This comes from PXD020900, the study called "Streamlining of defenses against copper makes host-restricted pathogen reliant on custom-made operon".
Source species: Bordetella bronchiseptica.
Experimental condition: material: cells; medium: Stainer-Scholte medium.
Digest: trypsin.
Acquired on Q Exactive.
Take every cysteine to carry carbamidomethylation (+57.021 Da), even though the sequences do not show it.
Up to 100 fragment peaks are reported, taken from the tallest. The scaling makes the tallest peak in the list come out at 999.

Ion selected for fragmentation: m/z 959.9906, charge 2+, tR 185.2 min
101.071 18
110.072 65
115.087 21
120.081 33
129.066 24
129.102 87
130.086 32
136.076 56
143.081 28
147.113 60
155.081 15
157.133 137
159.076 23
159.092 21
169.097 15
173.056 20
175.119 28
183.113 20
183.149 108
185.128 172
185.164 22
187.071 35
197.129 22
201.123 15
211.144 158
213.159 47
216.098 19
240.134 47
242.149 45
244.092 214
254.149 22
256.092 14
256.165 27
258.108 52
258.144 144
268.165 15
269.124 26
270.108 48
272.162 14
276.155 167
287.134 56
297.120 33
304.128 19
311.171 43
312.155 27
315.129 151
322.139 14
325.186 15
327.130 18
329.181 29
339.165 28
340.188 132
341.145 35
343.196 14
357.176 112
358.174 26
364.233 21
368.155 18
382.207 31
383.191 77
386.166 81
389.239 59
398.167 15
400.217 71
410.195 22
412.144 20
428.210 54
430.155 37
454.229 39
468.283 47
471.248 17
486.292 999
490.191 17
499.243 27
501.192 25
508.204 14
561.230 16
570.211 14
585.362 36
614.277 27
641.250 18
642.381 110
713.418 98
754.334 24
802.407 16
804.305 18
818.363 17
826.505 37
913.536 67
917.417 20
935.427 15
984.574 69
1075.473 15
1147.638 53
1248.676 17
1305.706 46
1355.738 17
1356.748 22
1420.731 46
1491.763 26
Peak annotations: 147.113 is y1 +K, 276.155 is y2 +E, 389.239 is y3 +L, 486.292 is y4 +P, 585.362 is y5 +V, 642.381 is y6 +G, 713.418 is y7 +A, 826.505 is y8 +L, 913.536 is y9 +S, 984.574 is y10 +A, 1147.638 is y11 +Y, 1248.676 is y12 +T, 1305.706 is y13 +G, 1420.731 is y14 +D, 1491.763 is y15 +A, 185.128 is b2 +LA, 242.149 is b3 +G, 357.176 is b4 +D, 428.210 is b5 +A, 614.277 is b7 +AD, 129.102 is y1-H2O, 130.086 is y1-NH3, 258.144 is y2-H2O, 468.283 is y4-H2O, 339.165 is b4-H2O, 754.334 is b9-H2O, 1075.473 is b12-H2O, 157.133 is a2, 329.181 is a4, 400.217 is a5, 101.071 is AG-CO internal, 115.087 is AA-CO internal, 129.066 is AG internal, 143.081 is AA internal, 159.076 is GT internal, 173.056 is GD internal, 183.113 is SL-H2O internal, 183.149 is PL-CO internal, 187.071 is DA internal, 197.129 is VP internal, 201.123 is SL internal, 211.144 is PL internal, 244.092 is AGD internal, 254.149 is GVP internal, 258.108 is DAA internal, 272.162 is ASL internal, 304.128 is GTY-H2O internal, 315.129 is AGDA internal, 322.139 is GTY internal, 325.186 is AGVP internal, 340.188 is PLE internal, 343.196 is ASLA internal, 136.076 is imm Y
Best match: LAGDAADGTYASLAGVPLEK
Confidence: 0.99
PTMs: none | Theoretical neutral mass: 1917.9684 Da | Precursor mass error: -0.9 ppm | Bond coverage: 18 of 19 | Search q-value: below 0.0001 | Protein match: Receptor family ligand-binding protein (L490_1822, A0ABR4RCL6) | Location: 295-314 | Protein's organism: Bordetella bronchiseptica | Observed mass: 1917.967 Da | Stretches of unproven order: L1-A2